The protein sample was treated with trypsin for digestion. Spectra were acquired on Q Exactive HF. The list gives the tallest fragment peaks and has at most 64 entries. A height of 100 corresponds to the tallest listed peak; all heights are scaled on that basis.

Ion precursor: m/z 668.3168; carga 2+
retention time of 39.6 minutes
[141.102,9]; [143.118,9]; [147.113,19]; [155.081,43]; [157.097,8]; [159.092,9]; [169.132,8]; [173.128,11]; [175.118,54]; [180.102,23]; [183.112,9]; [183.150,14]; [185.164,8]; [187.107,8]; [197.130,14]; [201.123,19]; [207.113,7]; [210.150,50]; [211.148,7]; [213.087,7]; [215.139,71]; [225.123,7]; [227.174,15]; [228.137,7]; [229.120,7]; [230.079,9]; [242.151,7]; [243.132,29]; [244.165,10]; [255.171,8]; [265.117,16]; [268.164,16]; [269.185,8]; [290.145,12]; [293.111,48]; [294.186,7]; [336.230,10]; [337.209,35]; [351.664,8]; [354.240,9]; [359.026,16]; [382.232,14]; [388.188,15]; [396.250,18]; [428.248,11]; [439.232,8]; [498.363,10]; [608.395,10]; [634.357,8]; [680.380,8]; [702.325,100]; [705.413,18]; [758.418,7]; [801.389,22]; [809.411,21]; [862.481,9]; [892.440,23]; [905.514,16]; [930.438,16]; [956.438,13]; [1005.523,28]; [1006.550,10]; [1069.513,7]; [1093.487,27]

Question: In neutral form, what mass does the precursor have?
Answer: The expression (m/z − 1.00728) × 2 evaluates to 1334.619 Da.

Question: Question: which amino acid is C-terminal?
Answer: R, that is, arginine.

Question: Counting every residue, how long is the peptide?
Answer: 10 residues.

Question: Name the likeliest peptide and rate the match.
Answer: EIYEVPWEDR
Chance of being right: 0.99

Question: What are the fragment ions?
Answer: 159.092 -> immonium W; 175.118 -> y1; 215.139 -> a2; 225.123 -> b2-H2O; 243.132 -> b2; 290.145 -> y2; 351.664 -> y5(2+); 388.188 -> b3-H2O; 702.325 -> y5; 801.389 -> y6; 930.438 -> y7; 1093.487 -> y8

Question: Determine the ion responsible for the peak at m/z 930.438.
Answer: The signal at m/z 930.438 corresponds to y7, namely the last 7 residues (EVPWEDR), charge 1+.

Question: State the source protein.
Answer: Cystatin-S (CST4, P01036), residues 121 to 130.

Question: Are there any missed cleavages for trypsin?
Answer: No site was missed.

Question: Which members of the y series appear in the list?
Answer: y1, y2, y5, y6, y7 and y8.